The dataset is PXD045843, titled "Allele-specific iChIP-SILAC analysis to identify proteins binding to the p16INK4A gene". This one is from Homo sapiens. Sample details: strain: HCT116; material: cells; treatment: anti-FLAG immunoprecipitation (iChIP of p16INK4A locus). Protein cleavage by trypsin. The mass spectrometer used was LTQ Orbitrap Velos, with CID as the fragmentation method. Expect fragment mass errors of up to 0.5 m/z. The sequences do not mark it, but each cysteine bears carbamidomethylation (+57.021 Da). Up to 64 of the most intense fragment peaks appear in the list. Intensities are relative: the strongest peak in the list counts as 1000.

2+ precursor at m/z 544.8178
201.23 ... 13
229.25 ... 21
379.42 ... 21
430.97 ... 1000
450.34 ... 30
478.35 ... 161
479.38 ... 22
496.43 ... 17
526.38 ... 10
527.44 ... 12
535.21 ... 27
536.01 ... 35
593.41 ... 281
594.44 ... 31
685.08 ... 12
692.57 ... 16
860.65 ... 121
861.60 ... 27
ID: EVPAVPETLK(+6.02) [0.80]; other [0.20]
Measured neutral mass: 1087.621 Da
Peak annotations: a2 (201.23), b2 (229.25), b4-H2O (379.42), y8^2 (430.97), b5-H2O (478.35), precursor-H2O^2 (536.01), b6 or y5 (593.41), y6 (692.57), y8 (860.65), y8 M+1 (861.60)